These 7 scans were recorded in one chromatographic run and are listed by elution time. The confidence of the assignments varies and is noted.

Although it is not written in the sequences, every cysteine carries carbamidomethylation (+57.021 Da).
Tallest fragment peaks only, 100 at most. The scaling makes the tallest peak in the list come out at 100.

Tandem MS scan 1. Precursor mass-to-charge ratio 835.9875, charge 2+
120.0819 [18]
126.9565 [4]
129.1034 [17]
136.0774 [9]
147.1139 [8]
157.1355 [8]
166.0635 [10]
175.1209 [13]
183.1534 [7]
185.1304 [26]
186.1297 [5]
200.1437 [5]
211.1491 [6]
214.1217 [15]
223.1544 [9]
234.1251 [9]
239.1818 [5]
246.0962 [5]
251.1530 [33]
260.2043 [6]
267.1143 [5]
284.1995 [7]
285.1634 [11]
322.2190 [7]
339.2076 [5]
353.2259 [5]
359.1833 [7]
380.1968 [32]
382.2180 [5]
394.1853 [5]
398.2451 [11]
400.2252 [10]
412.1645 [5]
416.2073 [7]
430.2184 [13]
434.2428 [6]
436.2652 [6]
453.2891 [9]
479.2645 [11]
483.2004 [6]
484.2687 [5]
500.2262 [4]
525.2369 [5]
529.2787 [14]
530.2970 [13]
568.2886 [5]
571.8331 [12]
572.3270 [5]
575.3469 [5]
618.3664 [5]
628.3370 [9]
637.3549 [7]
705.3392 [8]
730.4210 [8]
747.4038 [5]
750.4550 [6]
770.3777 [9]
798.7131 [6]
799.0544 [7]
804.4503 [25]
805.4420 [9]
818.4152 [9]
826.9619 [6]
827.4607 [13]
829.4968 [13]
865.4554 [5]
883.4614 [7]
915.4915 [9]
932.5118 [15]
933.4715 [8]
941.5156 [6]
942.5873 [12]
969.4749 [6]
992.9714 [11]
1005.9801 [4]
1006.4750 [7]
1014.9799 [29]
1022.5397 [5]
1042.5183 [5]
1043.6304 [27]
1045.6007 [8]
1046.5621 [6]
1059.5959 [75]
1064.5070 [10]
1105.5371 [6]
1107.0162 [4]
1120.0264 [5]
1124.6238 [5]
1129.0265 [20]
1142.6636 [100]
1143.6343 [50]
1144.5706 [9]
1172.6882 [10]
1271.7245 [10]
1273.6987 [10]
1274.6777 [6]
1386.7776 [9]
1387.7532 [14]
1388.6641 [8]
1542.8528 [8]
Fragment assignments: y1 = 175.1209, y6 = 730.4210, y7 = 829.4968, y8 = 942.5873, y9 = 1043.6304, y11 = 1271.7245, y12 = 1386.7776, y14 = 1542.8528, b4 = 400.2252, b6 = 628.3370, b9 = 941.5156, b4-H2O = 382.2180, precursor-H2O²⁺ = 826.9619, precursor-NH3²⁺ = 827.4607
Putative peptide: KGVDEVTIVNILTNR (90%)
Modifications: none | Elemental formula: C72H127N21O24

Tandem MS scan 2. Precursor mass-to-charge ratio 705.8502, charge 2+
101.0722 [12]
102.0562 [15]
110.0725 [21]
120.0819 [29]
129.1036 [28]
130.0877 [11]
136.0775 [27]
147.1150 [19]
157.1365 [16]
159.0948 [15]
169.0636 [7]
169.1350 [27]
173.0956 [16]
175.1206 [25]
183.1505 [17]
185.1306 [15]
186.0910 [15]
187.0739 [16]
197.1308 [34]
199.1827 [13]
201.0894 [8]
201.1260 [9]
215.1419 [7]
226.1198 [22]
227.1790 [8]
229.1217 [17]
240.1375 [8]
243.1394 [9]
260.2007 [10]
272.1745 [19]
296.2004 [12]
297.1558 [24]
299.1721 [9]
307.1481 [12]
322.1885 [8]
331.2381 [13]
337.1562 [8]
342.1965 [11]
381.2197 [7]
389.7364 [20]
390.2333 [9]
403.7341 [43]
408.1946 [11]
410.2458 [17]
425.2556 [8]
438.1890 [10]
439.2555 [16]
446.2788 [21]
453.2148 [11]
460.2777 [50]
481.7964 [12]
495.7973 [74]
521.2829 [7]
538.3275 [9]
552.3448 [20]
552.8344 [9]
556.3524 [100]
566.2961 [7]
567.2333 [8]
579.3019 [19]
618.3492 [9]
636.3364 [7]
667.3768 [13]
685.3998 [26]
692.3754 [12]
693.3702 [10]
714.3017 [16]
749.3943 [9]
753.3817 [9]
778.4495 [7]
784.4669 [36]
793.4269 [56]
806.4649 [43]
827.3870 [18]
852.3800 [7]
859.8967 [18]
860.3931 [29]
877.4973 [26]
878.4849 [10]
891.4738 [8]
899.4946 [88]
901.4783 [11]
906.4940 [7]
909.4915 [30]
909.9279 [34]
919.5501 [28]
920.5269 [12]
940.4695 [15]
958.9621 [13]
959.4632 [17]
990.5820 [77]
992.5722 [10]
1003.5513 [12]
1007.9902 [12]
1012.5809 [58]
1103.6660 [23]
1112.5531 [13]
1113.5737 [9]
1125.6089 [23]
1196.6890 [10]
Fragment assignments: y1 = 147.1150, y2 = 307.1481, y3 = 438.1890, y4 = 567.2333, y5 = 714.3017, y6 = 827.3870, y7 = 940.4695, b2 = 187.0739, y1-H2O = 129.1036, y1-NH3 = 130.0877, b2-H2O = 169.0636, b5-H2O = 453.2148, b6-H2O = 566.2961, a1 = 102.0562, imm Q = 101.0722, imm F = 120.0819
Putative peptide: EGVGQLLFEMCK (90%)
Modifications: only the fixed ones | Elemental formula: C61H99N15O19S2

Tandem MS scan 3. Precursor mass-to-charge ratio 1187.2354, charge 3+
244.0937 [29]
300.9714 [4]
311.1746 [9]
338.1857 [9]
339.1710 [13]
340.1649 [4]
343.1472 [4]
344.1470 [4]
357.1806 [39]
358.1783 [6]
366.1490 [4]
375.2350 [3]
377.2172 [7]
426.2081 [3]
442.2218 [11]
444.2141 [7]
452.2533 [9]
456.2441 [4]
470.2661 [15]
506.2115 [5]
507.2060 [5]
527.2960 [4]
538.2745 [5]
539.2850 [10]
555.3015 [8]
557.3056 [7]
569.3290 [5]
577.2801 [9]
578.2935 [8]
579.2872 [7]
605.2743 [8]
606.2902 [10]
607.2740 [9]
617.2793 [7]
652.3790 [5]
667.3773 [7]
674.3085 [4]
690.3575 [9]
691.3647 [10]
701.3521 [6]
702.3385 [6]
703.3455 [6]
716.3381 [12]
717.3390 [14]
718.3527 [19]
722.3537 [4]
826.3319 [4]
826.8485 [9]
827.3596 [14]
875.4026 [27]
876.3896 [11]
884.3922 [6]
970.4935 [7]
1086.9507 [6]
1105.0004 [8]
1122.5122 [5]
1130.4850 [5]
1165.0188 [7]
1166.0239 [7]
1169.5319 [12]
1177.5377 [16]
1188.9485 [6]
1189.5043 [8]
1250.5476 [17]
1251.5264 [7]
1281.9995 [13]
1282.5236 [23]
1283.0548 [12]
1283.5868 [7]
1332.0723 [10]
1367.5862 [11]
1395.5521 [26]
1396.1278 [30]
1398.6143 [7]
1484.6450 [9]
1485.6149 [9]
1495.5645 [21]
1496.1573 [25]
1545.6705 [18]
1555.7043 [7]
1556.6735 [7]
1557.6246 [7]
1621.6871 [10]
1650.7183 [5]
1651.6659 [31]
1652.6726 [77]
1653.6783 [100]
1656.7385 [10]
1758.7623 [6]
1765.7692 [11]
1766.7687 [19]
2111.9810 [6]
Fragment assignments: y2 = 338.1857, y7 = 875.4026, y10 = 1250.5476, y12 = 1484.6450, y13 = 1621.6871, y14 = 1758.7623, y19²⁺ = 1189.5043, y21²⁺ = 1282.5236, y22²⁺ = 1332.0723, y23²⁺ = 1367.5862, y24²⁺ = 1396.1278, y26²⁺ = 1496.1573, y27²⁺ = 1545.6705, b2 = 244.0937, b3 = 357.1806, b4 = 470.2661, b5 = 569.3290, y5-H2O = 607.2740, b3-H2O = 339.1710, b4-H2O = 452.2533
Putative peptide: ENILVSLGAVGEGFHN(+0.98)YHHSFPYDYSASEYR (70%)

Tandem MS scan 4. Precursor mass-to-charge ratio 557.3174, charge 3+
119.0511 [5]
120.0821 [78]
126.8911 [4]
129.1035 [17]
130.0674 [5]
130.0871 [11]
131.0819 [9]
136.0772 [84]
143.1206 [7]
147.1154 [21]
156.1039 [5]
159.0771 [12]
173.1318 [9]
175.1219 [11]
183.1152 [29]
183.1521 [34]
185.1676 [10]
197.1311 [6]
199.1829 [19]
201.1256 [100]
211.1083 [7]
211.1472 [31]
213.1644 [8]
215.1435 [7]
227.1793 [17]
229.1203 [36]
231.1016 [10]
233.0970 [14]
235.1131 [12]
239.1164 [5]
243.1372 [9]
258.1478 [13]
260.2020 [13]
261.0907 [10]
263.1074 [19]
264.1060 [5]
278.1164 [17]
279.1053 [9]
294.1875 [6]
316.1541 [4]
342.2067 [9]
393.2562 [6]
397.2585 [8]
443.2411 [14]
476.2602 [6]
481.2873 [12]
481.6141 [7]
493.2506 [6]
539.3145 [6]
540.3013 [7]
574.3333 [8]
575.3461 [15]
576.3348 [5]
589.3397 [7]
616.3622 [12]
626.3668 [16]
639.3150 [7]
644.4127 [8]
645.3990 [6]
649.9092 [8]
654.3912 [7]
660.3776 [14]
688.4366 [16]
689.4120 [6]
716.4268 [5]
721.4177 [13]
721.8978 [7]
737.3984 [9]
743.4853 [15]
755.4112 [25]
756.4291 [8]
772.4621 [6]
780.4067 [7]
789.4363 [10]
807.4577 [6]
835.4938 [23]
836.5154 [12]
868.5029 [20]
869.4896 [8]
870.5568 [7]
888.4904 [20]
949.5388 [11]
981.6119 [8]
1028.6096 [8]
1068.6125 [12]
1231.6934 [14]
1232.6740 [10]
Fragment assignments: y1 = 147.1154, y2 = 260.2020, y3 = 397.2585, y5 = 626.3668, y6 = 755.4112, y7 = 868.5029, y9 = 1068.6125, y10 = 1231.6934, y12²⁺ = 721.4177, b2 = 229.1203, y1-H2O = 129.1035, y1-NH3 = 130.0871, y4-NH3 = 481.2873, y6-H2O = 737.3984, b2-H2O = 211.1083, a2 = 201.1256, imm Y = 136.0772
Putative peptide: EVPLYSLLEQTHLK (99%)
Modifications: none | Elemental formula: C77H124N18O23

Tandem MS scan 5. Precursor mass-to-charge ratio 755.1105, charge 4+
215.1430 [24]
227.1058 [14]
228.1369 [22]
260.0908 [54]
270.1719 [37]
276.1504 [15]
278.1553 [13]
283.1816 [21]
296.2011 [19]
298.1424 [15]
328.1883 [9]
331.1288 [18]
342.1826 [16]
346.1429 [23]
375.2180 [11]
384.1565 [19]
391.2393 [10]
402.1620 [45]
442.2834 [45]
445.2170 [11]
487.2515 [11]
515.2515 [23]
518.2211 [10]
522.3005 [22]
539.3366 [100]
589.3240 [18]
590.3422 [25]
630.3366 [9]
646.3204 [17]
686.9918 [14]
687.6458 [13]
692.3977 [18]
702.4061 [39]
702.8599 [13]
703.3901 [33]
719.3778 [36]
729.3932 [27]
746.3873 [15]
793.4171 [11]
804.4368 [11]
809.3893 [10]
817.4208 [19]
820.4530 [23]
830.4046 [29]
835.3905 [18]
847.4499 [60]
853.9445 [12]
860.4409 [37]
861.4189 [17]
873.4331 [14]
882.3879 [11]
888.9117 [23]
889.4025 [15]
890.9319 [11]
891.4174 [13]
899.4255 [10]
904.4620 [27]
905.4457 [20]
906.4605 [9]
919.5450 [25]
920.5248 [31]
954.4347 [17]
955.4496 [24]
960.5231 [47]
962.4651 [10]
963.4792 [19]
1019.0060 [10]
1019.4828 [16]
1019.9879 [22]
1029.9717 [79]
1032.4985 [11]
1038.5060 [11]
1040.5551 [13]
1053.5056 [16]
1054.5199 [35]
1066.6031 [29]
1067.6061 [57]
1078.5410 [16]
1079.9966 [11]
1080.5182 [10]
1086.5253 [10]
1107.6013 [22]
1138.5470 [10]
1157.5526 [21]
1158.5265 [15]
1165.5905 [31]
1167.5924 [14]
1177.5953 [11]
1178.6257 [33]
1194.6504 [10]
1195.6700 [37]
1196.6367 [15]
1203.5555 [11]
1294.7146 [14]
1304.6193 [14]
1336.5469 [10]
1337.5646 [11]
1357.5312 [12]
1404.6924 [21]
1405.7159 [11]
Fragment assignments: y4 = 442.2834, y5 = 539.3366, y5²⁺ = 270.1719, y6 = 702.4061, y7 = 817.4208, y8 = 904.4620, y18³⁺ = 686.9918, b3 = 260.0908, b4 = 331.1288, b5 = 402.1620, b6 = 515.2515, b5-H2O = 384.1565, b11-H2O = 1038.5060, int PGK = 283.1816, int IVD = 328.1883, int VDMV = 445.2170
Putative peptide: SGDAAIVDMVPGKPMCVESFSDYPPLGR with a sodium ion in place of a proton (+21.982 Da); the site is not settled (40%)

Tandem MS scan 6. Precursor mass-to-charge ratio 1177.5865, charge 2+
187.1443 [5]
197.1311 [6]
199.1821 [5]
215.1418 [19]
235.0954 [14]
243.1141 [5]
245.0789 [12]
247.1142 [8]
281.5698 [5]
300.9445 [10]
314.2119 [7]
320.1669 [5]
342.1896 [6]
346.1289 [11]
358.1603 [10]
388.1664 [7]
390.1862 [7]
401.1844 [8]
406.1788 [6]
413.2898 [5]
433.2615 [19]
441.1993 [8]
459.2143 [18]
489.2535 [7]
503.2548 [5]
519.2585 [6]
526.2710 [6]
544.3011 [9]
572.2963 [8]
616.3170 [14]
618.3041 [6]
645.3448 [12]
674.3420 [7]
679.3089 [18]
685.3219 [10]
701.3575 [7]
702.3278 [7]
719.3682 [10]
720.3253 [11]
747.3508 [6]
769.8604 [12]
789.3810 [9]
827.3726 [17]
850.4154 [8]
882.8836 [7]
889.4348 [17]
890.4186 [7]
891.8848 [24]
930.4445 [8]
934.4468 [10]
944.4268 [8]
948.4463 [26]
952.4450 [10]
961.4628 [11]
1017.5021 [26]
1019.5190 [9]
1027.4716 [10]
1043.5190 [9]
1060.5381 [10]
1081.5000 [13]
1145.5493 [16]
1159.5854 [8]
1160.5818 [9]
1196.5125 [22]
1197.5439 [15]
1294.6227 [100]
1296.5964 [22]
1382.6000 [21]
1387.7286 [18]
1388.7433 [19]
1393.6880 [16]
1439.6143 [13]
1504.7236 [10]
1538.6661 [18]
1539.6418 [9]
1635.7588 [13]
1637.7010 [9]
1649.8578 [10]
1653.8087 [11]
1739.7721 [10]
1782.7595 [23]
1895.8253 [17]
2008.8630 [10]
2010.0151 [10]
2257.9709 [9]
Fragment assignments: y4 = 406.1788, y5 = 519.2585, y6 = 616.3170, y9 = 1027.4716, y11 = 1197.5439, y12 = 1294.6227, y13 = 1393.6880, y15 = 1635.7588, b2 = 215.1418, b4 = 459.2143, b5 = 572.2963, b6 = 719.3682, b8 = 961.4628, b9 = 1060.5381, y4-H2O = 388.1664, y14-NH3 = 1504.7236, b2-H2O = 197.1311, b4-H2O = 441.1993, b6-H2O = 701.3575, b8-NH3 = 944.4268, b9-NH3 = 1043.5190, a2 = 187.1443, a5 = 544.3011, int TED = 346.1289
Putative peptide: LTEDLFNQVPGIHCNPLQGAM (99%)
Modifications: only the fixed ones | Elemental formula: C102H160N28O32S2

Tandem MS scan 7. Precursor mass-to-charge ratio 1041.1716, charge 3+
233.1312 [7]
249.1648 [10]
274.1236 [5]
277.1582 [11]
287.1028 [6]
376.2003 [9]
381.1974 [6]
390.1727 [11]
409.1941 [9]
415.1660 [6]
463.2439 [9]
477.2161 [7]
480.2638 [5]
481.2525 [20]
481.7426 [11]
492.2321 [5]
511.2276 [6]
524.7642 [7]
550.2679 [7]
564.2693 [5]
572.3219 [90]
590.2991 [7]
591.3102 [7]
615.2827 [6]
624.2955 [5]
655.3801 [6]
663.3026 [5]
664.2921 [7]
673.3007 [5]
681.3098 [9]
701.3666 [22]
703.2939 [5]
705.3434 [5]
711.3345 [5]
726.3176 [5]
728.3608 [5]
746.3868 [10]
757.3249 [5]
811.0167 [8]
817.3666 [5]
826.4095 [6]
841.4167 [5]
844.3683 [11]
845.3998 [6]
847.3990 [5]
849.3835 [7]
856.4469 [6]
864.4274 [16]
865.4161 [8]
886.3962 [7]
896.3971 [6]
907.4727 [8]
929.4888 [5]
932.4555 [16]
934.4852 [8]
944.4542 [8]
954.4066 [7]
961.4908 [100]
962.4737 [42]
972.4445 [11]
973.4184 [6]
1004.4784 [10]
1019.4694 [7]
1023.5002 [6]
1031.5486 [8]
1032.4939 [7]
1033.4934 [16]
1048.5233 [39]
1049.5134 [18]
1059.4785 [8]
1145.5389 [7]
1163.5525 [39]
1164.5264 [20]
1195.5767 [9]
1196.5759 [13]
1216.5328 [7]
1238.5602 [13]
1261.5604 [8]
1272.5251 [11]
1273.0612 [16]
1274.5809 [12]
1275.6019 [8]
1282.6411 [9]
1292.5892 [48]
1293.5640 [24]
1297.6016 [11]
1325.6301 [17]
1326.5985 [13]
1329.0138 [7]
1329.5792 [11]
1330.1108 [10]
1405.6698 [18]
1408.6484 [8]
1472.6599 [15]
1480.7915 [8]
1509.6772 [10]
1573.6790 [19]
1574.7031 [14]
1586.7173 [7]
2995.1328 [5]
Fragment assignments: y3 = 376.2003, y5 = 572.3219, y6 = 701.3666, y7 = 864.4274, y8 = 961.4908, y8²⁺ = 481.2525, y9 = 1048.5233, y9²⁺ = 524.7642, y10 = 1163.5525, y11 = 1292.5892, y12 = 1405.6698, y18²⁺ = 1023.5002, b2 = 277.1582, b3 = 463.2439, b4 = 550.2679, y7-NH3 = 847.3990, y8-NH3 = 944.4542, y10-H2O = 1145.5389, y11-H2O = 1274.5809, y15-H2O²⁺ = 865.4161, a2 = 249.1648, int GND = 287.1028, int PYE = 390.1727
Putative peptide: IYWSM(+15.99)YQSLQGNDLLEDSPYEPVNSR isolated at M+1 (80%)

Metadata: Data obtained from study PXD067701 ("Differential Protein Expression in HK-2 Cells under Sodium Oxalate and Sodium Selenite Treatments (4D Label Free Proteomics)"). The sample was obtained from Homo sapiens. Sample conditions: strain: HK-2; material: cells. Proteolysis: trypsin. MS2 spectra: HCD, acquired on Q Exactive.